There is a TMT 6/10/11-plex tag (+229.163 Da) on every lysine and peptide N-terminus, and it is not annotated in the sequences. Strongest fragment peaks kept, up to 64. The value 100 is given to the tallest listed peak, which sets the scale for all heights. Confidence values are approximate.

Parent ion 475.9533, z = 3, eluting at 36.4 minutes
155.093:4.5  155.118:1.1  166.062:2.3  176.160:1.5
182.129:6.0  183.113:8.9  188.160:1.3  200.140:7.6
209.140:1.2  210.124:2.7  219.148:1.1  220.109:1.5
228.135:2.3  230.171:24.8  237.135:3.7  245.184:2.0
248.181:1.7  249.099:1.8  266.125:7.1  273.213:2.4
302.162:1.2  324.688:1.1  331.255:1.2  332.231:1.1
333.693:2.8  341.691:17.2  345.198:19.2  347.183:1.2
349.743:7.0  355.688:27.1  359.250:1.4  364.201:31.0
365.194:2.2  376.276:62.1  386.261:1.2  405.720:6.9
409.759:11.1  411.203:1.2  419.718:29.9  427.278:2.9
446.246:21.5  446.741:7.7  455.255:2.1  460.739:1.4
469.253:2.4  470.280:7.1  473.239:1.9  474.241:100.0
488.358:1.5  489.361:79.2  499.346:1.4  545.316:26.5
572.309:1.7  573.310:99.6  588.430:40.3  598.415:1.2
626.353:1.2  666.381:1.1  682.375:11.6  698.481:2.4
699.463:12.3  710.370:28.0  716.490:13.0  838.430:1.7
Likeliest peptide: DEVHQVLK (confidence 0.99)
Modified residues: only the fixed ones
Calculated monoisotopic mass: 1424.8393 Da
Precursor mass error: -0.9 ppm
Bonds covered: 7 of 7
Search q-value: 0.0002
Order not fixed by the main ion series: none
Annotation: b2 474.241; b3 573.310; y2 489.361; y1 376.276; y3 588.430; b5(2+) 419.718; b4 710.370; b4(2+) 355.688; a3 545.316; intact tag 230.171; a2 446.246; b1 345.198; y4 716.490; y4-NH3 699.463; a4 682.375; internal QV-CO 200.140; internal HQ 266.125; p-NH3(3+) 470.280; internal VH 237.135; y5(2+) 427.278; b6(2+) 469.253; y4-H2O 698.481; internal QV 228.135; internal VHQ 365.194; y2(2+) 245.184; b5 838.430; b6-NH3(2+) 460.739; y1-NH3 359.250; internal VH-CO 209.140; b5-NH3(2+) 411.203

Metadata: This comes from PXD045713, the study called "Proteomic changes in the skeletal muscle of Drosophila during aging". The sample was prepared from Drosophila melanogaster. Sample conditions: run type: fraction series; strain: w1118; material: thorax (skeletal muscle), male; mixed conditions: age 1 week and 8 weeks; fraction: 10. The digesting enzyme was trypsin. Which instrument and fragmentation? Orbitrap Fusion and HCD.